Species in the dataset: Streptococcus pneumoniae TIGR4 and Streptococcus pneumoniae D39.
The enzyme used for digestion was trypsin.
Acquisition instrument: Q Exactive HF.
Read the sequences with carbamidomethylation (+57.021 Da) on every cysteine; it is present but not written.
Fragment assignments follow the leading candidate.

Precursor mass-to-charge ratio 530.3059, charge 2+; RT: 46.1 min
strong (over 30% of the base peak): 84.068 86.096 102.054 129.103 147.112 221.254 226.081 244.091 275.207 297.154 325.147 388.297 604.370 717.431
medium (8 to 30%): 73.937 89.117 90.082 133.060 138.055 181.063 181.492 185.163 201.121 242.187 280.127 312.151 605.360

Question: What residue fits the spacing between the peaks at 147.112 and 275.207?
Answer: The two peaks differ by 128.095; this matches lysine (K), residue mass 128.095.

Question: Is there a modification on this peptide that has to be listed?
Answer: Modifications to report: none.

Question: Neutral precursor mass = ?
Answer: Neutral mass = 2 × (m/z − 1.00728) = 1058.597 Da.

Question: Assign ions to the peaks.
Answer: 147.112 [y1 +K], 275.207 [y2 +K], 388.297 [y3 +L], 604.370 [y5 +SE], 244.091 [b2 +EN], 129.103 [y1-H2O], 226.081 [b2-H2O], 325.147 [b3-H2O], 102.054 [a1], 201.121 [LS internal], 242.187 [LK internal], 86.096 [L/I immonium]

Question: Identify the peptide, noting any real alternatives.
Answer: ENVLSELKK
Probability: 99%

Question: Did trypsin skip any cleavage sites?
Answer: 1 missed, following K8.